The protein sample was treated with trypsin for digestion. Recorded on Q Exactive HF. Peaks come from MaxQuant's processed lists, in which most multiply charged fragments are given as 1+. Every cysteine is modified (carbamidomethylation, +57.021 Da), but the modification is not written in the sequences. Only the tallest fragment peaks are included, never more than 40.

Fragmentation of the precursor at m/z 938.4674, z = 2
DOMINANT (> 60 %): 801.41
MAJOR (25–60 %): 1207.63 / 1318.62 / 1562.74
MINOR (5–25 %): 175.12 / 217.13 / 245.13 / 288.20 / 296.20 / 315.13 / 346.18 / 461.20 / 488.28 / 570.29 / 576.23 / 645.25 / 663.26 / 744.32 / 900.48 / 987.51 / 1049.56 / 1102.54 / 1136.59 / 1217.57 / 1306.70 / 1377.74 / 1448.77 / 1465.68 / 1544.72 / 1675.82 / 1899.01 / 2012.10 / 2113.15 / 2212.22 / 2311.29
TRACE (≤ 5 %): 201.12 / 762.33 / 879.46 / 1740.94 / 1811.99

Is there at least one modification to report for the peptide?
Modifications to report: none.

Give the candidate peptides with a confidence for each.
- LSLPFTDDSVPTDAELR	high, 99%

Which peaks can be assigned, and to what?
175.12  y1
201.12  b2
217.13  PF-CO internal
245.13  PF internal
288.20  y2
296.20  b3-H2O
346.18  PFT internal
461.20  PFTD internal
488.28  y4
576.23  PFTDD internal
663.26  PFTDDS internal
801.41  y7
900.48  y8
987.51  y9
1102.54  y10
1217.57  y11
1318.62  y12
1465.68  y13
1544.72  y14-H2O
1562.74  y14
1675.82  y15

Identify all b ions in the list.
b2.

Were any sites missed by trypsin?
Zero missed sites.

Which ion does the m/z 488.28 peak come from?
The ion y4 gives the peak at m/z 488.28; it corresponds to the last 4 residues (AELR), charge 1+.

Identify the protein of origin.
Bacterial proteasome activator (SRIMR7_20035, A0ABY3Z2E5), residues 107 to 123.